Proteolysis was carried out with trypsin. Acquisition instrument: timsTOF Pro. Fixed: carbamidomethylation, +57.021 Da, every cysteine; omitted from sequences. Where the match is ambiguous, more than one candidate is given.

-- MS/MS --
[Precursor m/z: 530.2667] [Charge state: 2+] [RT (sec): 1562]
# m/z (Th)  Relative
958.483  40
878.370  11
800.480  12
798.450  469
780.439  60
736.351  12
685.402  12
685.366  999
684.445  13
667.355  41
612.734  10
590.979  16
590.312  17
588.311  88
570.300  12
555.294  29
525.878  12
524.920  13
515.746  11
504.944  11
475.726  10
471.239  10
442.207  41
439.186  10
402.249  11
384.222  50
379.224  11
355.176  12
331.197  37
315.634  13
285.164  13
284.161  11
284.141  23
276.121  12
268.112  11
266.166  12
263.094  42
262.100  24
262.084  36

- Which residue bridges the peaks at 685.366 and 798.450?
  Gap of 113.084 observed, consistent with residue mass 113.084 for leucine or isoleucine (L/I).

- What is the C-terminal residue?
  Lysine, symbol K.

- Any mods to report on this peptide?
  No, nothing to report.

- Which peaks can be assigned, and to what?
  331.197 y(3) +SPK
588.311 y(5) +WA
685.366 y(6) +P
798.450 y(7) +L
958.483 y(8) +C
262.084 b(2) +TC
384.222 y(4)-H2O
570.300 y(5)-H2O
667.355 y(6)-H2O
780.439 y(7)-H2O
284.141 internal PW
355.176 internal PWA
442.207 internal PWAS

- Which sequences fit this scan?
  TCLPWASPK
Est. probability: 98%
Lower-ranked matches: -